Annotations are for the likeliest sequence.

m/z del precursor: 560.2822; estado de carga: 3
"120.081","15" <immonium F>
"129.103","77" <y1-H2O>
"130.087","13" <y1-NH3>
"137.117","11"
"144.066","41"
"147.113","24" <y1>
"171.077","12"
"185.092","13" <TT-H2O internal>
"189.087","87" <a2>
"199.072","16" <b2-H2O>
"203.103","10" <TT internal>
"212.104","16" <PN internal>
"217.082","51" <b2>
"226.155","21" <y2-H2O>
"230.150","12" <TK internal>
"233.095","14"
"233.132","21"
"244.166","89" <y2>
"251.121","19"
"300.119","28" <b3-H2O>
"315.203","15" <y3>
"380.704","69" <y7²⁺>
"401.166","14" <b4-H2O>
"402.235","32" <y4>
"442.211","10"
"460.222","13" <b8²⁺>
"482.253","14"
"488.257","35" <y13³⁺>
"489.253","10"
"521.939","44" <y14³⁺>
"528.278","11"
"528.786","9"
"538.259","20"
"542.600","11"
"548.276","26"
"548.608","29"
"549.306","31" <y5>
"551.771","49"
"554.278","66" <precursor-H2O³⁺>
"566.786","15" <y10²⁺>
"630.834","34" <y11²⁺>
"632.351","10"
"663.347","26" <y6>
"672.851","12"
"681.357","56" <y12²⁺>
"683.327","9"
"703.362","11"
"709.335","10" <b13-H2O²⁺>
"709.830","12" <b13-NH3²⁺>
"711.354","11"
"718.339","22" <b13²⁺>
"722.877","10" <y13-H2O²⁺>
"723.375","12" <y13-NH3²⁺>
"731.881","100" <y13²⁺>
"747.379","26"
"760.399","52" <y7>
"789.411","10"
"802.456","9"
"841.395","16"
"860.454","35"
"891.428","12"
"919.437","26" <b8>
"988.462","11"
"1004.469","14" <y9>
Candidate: DTTTKKDEPNFSAPK (high)
Molecular formula: C72H115N19O27; Calculated mass: 1677.8210 Da; Precursor error: +2.3 ppm; Bond coverage: 13 of 14; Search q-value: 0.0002; Source protein: Nuclear pore complex protein Nup50 (Nup50, Q7K0D8); Order not shown by the fragments: D7-E8

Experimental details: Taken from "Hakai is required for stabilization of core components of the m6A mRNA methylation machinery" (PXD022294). This one is from Drosophila melanogaster. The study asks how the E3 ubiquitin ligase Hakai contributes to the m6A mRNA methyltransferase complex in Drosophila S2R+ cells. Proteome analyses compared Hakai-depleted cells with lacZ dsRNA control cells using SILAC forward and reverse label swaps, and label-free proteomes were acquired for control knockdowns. Recorded for this sample: strain: S2R+; material: cells; silac mix: Hakai knockdown (heavy) vs lacZ control knockdown (light), forward. Digested with trypsin. Instrument = Q Exactive Plus; fragmentation = HCD.